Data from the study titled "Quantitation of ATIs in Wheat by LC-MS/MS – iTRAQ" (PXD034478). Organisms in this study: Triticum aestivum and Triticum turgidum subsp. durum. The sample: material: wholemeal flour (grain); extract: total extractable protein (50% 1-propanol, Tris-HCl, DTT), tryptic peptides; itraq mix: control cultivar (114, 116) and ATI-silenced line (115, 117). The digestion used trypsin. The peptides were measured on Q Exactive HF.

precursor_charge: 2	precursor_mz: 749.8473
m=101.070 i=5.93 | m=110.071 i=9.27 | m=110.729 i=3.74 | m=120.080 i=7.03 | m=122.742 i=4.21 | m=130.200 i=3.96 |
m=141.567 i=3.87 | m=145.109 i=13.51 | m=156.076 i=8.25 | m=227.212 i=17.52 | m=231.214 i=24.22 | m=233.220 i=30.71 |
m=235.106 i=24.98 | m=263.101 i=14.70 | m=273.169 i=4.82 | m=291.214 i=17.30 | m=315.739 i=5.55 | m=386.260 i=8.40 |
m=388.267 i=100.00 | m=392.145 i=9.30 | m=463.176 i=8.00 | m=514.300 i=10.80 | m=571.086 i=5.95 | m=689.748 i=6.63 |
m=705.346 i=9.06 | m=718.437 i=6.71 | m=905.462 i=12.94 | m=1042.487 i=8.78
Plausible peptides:
1. DFEAMTVSDDPK[iTRAQ4plex] | 0.99
Molecular formula: C61[13C]3H99N14[15N]O24S
Bond coverage: 7 of 11
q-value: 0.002
Measured neutral mass: 1497.680 Da
Order not fixed by the main ion series: D1-F2, T6-V7, S8-D10
Marked peaks: y_2 (388.267); a_2 (235.106); y_1 (291.214); b_2 (263.101); cleaved tag (145.109); y_7 (905.462); b_3 (392.145); y_5 (705.346); b_4 (463.176); imm F (120.080)